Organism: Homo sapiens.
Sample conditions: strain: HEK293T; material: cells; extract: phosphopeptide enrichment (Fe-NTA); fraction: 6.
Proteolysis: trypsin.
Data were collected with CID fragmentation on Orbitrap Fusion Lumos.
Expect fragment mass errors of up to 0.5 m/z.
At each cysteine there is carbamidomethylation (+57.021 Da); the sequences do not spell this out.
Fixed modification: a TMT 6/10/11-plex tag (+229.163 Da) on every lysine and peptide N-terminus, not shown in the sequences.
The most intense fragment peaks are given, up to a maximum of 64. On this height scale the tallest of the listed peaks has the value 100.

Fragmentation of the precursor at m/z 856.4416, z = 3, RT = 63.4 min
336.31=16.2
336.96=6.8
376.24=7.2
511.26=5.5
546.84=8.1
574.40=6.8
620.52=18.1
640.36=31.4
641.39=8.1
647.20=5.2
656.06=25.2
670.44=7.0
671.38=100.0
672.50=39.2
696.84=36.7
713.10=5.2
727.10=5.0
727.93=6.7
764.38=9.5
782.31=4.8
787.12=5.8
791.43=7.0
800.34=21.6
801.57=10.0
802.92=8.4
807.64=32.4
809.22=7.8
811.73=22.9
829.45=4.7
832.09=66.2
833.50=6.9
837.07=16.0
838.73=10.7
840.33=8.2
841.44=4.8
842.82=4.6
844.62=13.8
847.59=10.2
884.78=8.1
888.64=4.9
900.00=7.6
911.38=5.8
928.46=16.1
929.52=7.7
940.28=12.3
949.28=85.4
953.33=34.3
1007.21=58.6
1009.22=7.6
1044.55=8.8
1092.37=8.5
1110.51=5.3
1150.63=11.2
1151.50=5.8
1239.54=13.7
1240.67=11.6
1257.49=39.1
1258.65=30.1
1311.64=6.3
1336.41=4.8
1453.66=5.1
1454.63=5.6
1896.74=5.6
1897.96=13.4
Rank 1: AQSS[+79.9663]PASATFPVSVQEPPTK
Match confidence: medium
Other possibilities: AQS[+79.9663]SPASATFPVSVQEPPTK [very low]; AQSSPAS[+79.9663]ATFPVSVQEPPTK [very low]
Same sequence; the site is what is uncertain.
Protein: Histone deacetylase 4 (HDAC4, P56524); Protein positions: 630-649; Precursor neutral mass: 2566.303 Da
Peak identities for the leading candidate:
336.31: y4²⁺
376.24: y1
574.40: y3
620.52: b10-H2O²⁺
656.06: y10²⁺
671.38: y4
672.50: y4 isotope
782.31: y5-H2O
800.34: y5
811.73: b14-H2O²⁺ or b14-NH3²⁺
840.33: b7-H3PO4
841.44: b7-H3PO4 isotope
884.78: b15²⁺
900.00: b16-H3PO4²⁺
928.46: y6
929.52: y6 isotope
940.28: b16-H2O²⁺ or b16-NH3²⁺
949.28: b16²⁺
1009.22: b8
1092.37: b9-H2O
1110.51: b9
1239.54: b10-H2O
1240.67: b10-H2O isotope
1257.49: b10
1258.65: b10 isotope
1453.66: b12
1454.63: b12 isotope
1896.74: b16